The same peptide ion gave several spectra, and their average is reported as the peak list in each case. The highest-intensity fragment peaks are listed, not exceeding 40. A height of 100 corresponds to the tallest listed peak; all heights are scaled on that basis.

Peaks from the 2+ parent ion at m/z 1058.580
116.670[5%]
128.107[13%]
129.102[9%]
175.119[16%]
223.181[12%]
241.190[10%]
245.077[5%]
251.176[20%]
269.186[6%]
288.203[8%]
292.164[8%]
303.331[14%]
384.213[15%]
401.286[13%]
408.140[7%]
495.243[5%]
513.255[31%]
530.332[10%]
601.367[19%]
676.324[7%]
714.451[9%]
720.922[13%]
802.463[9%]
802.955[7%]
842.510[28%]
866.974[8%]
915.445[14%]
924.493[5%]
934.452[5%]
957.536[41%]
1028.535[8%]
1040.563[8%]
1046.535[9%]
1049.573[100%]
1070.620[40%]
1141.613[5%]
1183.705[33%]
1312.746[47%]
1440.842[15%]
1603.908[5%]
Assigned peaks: [(175.119, "y1"), (288.203, "y2"), (401.286, "y3"), (530.332, "y4"), (601.367, "y5"), (714.451, "y6"), (842.510, "y7"), (957.536, "y8"), (1070.620, "y9"), (1183.705, "y10"), (1312.746, "y11"), (1440.842, "y12"), (720.922, "y12²⁺"), (1603.908, "y13"), (802.463, "y13²⁺"), (866.974, "y14²⁺"), (924.493, "y15²⁺"), (269.186, "b2"), (384.213, "b3"), (513.255, "b4"), (676.324, "b5"), (1046.535, "b8"), (251.176, "b2-H2O"), (495.243, "b4-H2O"), (915.445, "b7-H2O"), (1028.535, "b8-H2O"), (1141.613, "b9-H2O"), (128.107, "a1"), (241.190, "a2"), (1049.573, "precursor-H2O²⁺"), (245.077, "int(DE)"), (292.164, "int(YK)"), (408.140, "int(DEY)"), (802.955, "y13²⁺ isotope")]
Putative peptide: [Acetyl]-LLDEYKELLDQIAELLR, probability 99%
Modified residues: acetylation on the N-terminus | Explained intensity: 92% | Bond coverage: 15 of 16 | Taxon: Escherichia coli | Residues whose order the peaks leave open: L1-L2

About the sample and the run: The sample derives from Escherichia coli. Peptides were fragmented with HCD.